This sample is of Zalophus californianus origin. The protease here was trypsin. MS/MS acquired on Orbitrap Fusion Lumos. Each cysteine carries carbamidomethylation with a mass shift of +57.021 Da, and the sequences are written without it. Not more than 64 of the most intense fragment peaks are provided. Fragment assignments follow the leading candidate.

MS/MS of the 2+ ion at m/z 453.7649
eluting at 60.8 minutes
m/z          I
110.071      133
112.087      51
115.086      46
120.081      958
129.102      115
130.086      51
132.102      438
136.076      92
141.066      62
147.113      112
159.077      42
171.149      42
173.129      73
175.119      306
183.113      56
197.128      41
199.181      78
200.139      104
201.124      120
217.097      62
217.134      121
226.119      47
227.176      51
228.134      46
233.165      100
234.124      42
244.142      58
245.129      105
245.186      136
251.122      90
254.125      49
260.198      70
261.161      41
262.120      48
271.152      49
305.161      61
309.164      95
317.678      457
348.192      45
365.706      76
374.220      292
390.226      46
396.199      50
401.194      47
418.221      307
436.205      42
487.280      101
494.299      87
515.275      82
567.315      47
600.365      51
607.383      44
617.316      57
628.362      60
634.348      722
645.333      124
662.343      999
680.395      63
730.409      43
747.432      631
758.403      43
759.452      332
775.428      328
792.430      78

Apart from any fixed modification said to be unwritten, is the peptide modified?
Nope.

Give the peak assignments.
132.102: y1+, 245.186: y2+, 759.452: y6+, 262.120: b2+, 418.221: b3+, 515.275: b4+, 662.343: b5+, 775.428: b6+, 227.176: y2-H2O+, 401.194: b3-NH3+, 758.403: b6-NH3+, 234.124: a2+, 390.226: a3+, 487.280: a4+, 634.348: a5+, 747.432: a6+, 217.134: int. PF-CO, 233.165: int. FL-CO, 245.129: int. PF, 261.161: int. FL, 271.152: int. NR, 112.087: Imm-R-NH3, 120.081: Imm-F

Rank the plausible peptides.
  FNRPFLL, almost certain, 99%

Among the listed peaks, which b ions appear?
b2, b3, b4, b5 and b6.